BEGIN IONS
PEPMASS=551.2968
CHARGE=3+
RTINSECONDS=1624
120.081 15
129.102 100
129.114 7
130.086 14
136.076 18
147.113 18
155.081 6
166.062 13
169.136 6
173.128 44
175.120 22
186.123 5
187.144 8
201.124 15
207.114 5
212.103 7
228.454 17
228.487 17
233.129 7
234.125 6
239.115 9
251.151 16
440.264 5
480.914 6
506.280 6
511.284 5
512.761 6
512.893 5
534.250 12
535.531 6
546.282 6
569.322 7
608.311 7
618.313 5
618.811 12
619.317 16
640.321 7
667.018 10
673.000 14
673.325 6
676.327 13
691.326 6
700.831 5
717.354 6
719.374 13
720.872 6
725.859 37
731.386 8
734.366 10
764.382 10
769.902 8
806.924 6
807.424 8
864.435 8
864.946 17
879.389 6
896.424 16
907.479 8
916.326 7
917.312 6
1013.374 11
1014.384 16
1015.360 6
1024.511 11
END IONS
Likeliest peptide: LTSLNVKYNNDKSR (90%)
Modified residues: none | Monoisotopic mass: 1650.8689 Da | Error: -0.2 ppm | Share of listed intensity explained: 18% | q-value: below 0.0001 | Observed mass: 1650.869 Da | Stretches of unproven order: S3-V6, Y8-N9, N10-S13
Annotation: 129.114 is R immonium, 136.076 is Y immonium, 175.120 is y1, 187.144 is a2, 511.284 is b5-H2O, 512.761 is y8++, 619.317 is y5, 719.374 is y12++, 769.902 is y13++, 879.389 is y7-NH3, 896.424 is y7, 1024.511 is y8

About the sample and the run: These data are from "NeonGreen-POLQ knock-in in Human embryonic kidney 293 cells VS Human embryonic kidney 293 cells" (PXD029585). The sample analysed here came from Homo sapiens. Experimental condition: strain: HEK-293T; material: nuclear extract; extract: mNeonGreen-Trap immunoprecipitation. The digesting enzyme was trypsin. Measured on Orbitrap Exploris 480 (HCD).